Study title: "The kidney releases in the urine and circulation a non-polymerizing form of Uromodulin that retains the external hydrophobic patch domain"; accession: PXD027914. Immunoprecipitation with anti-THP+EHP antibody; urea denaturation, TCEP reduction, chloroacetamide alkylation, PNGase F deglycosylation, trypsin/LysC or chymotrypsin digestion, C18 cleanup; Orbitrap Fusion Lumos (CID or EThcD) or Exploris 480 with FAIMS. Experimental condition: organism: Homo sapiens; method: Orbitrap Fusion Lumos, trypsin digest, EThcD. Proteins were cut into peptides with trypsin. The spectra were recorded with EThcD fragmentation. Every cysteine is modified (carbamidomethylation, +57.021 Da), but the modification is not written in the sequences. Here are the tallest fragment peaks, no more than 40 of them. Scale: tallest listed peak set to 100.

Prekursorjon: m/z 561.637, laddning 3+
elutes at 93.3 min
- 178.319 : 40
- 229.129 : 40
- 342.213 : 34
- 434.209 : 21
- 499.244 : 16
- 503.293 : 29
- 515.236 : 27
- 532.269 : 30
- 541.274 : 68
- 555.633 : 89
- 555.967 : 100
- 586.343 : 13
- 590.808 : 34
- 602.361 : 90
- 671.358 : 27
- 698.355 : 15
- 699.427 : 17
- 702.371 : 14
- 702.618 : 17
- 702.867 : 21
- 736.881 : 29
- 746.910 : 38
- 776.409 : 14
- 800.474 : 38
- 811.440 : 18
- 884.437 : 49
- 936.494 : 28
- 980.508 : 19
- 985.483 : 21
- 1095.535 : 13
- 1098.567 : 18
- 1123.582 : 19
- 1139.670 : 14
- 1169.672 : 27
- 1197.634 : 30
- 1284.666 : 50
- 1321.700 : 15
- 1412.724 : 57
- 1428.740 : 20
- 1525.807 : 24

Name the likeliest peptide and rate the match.
SSHWQLQTIVSQLR [0.99]

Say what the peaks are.
m/z 434.21: b7²⁺
m/z 503.29: y4
m/z 515.24: c4
m/z 532.27: b9-H2O²⁺
m/z 541.27: b9²⁺
m/z 555.63: precursor-H2O³⁺
m/z 555.97: precursor-H2O³⁺ M+1
m/z 586.34: z5
m/z 590.81: b10²⁺
m/z 602.36: y5
m/z 698.36: b12²⁺
m/z 699.43: z6
m/z 746.91: z12²⁺
m/z 800.47: z7
m/z 884.44: c7
m/z 985.48: c8
m/z 1098.57: c9
m/z 1169.67: z10
m/z 1197.63: c10
m/z 1284.67: c11
m/z 1412.72: c12
m/z 1525.81: c13

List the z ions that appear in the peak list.
z5, z6, z7, z10 and z12.

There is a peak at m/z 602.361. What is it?
Ion y5 is the peak at m/z 602.361: the last 5 residues (VSQLR), charge 1+.